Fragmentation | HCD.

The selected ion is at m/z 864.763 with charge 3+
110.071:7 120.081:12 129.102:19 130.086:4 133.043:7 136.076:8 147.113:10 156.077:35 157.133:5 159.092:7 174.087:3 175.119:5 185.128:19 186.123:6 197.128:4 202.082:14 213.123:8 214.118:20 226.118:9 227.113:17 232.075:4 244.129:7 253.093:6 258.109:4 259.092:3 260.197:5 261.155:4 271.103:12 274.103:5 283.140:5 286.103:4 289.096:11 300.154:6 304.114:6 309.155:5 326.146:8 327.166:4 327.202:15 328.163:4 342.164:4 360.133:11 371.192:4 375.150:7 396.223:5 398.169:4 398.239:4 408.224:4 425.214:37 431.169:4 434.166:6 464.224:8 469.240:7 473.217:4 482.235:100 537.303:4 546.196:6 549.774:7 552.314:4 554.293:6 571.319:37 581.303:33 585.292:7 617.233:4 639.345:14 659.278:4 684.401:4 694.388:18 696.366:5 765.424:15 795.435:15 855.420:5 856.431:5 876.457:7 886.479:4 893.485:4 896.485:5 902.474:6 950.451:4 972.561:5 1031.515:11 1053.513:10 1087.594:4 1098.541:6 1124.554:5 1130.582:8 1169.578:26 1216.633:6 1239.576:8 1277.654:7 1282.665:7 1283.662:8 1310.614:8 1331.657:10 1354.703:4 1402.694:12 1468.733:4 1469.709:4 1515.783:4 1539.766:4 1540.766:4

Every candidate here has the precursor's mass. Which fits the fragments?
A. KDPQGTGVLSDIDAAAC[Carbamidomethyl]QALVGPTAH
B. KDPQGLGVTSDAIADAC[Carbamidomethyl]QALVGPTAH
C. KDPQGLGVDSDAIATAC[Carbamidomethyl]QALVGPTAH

Which one? B, KDPQGLGVTSDAIADAC[Carbamidomethyl]QALVGPTAH. Counting the matched b and y ions gives 18 for A, 26 for B and 18 for C.

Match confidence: 0.99
Labelled peaks: 110.071 is Imm-H, 133.043 is Imm-C(cam), 156.077 is y_1, 157.133 is int(AI-CO), 185.128 is int(AI), 226.118 is b_2-H2O, 227.113 is y_2, 232.075 is int(AC[Carbamidomethyl]), 244.129 is b_2, 258.109 is int(ADA), 274.103 is int(SDA), 283.140 is int(PQG), 286.103 is int(TSD-H2O), 289.096 is int(C[Carbamidomethyl]Q), 300.154 is int(DAI), 304.114 is int(TSD), 327.166 is int(GPTA), 327.202 is int(GLGV), 328.163 is y_3, 360.133 is int(AC[Carbamidomethyl]Q), 371.192 is int(DAIA), 375.150 is int(TSDA), 396.223 is int(PQGL), 398.169 is int(DPQG), 425.214 is y_4, 431.169 is int(AC[Carbamidomethyl]QA), 464.224 is y_5-H2O, 469.240 is b_4, 473.217 is int(C[Carbamidomethyl]QAL), 482.235 is y_5, 549.774 is b_11++, 552.314 is int(PQGLGV), 581.303 is y_6, 585.292 is b_12++, 639.345 is b_6, 694.388 is y_7, 696.366 is b_7, 765.424 is y_8, 795.435 is b_8, 876.457 is y_9-NH3, 893.485 is y_9, 896.485 is b_9, 1053.513 is y_10, 1098.541 is b_11, 1124.554 is y_11, 1169.578 is b_12, 1239.576 is y_12, 1282.665 is b_13, 1283.662 is b_13 iso1, 1310.614 is y_13, 1468.733 is b_15, 1539.766 is b_16, 1540.766 is b_16 iso1